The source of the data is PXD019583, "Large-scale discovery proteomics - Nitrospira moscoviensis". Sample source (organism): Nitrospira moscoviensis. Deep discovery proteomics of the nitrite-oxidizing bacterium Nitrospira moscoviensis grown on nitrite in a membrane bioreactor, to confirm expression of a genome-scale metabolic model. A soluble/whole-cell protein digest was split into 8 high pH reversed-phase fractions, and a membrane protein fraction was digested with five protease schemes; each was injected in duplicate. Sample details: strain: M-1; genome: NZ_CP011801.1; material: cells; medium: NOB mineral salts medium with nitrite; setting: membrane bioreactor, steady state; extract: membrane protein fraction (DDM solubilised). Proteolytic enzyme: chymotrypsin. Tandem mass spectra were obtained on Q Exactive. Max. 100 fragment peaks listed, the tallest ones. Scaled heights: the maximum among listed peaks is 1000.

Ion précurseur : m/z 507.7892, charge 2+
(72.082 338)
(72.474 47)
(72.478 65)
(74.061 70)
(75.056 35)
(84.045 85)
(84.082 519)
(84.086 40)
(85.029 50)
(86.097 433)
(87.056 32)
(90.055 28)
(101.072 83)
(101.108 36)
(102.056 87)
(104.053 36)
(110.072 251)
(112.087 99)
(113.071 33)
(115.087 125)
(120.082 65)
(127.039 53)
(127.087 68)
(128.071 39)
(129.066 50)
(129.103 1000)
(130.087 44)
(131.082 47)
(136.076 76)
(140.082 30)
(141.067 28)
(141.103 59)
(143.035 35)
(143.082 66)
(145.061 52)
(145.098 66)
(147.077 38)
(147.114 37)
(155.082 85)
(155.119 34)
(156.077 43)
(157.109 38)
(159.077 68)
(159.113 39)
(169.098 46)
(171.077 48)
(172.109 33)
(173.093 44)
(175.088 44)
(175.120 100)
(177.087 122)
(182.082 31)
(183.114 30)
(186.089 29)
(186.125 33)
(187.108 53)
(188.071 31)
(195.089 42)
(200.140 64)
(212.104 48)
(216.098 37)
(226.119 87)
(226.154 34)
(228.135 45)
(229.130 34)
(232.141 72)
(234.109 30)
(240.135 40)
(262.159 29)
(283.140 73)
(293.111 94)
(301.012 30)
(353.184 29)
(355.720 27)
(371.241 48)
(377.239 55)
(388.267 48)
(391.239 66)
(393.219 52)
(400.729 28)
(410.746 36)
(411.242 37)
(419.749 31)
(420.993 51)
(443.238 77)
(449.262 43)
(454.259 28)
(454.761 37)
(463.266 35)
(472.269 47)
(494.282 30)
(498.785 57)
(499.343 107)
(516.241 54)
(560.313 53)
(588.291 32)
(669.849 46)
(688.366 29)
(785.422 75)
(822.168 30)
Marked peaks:
90.055  y1 +A
177.087  y2 +S
234.109  y3 +G
516.241  y7
371.241  b3 +RLT
355.720  b7^2
391.239  b8^2 +A
419.749  b9^2 +G
463.266  b10^2 +S
159.077  y2-H2O
216.098  y3-H2O
410.746  b9-H2O^2
454.259  b10-H2O^2
498.785  prec-H2O^2
74.061  imm. T
84.082  imm. K-NH3
86.097  imm. L/I
101.108  imm. K
112.087  imm. R-NH3
Suggested sequence: RLTKPGGAGSA 99%
Elemental formula: C42H75N15O14
Mass error: +2.0 ppm
Explained intensity: 25%
Cleavages seen: 6 of 10
Source protein: histidine kinase (NITMOv2_2232, A0A0K2GCH3)
Residues: 499-509
Organism: Nitrospira moscoviensis
Measured neutral mass: 1013.564 Da
Stretches of unproven order: R1-T3, P5-G7